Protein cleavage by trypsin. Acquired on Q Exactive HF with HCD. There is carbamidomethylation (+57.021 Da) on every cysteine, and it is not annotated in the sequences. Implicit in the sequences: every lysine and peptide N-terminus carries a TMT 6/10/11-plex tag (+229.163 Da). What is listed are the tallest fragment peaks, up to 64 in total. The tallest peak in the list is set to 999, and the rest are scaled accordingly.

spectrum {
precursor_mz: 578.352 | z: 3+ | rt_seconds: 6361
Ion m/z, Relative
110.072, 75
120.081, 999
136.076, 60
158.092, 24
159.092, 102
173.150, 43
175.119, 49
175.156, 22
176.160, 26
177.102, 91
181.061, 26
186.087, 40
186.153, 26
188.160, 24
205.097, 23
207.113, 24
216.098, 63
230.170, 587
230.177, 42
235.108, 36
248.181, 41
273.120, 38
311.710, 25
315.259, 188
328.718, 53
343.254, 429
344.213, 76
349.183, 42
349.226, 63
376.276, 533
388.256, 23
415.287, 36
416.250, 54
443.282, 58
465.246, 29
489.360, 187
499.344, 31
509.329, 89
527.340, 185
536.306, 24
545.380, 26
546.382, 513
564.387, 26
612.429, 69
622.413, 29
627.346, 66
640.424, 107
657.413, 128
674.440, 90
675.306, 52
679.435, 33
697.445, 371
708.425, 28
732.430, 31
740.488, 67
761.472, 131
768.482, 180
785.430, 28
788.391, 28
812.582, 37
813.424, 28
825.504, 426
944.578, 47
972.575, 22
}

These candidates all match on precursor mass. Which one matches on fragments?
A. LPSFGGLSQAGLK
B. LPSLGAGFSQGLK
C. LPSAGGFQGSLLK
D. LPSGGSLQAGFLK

B (LPSLGAGFSQGLK). Matched b and y ions stand at 5 for A, 12 for B, 4 for C and 4 for D.

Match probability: 0.99
Peak annotations: 120.081 immonium F, 158.092 internal QG-CO, 177.102 internal GF-CO, 186.087 internal QG, 205.097 internal GF, 207.113 internal FS-CO, 216.098 internal SQ, 230.170 whole tag, 235.108 internal FS, 273.120 internal SQG, 315.259 a1, 343.254 b1, 376.276 y1, 489.360 y2, 499.344 a3, 509.329 b3-H2O, 527.340 b3, 546.382 y3, 612.429 a4, 622.413 b4-H2O, 640.424 b4, 657.413 y4-NH3, 674.440 y4, 679.435 b5-H2O, 697.445 b5, 740.488 a6, 761.472 y5, 768.482 b6, 825.504 b7, 944.578 a8, 972.575 b8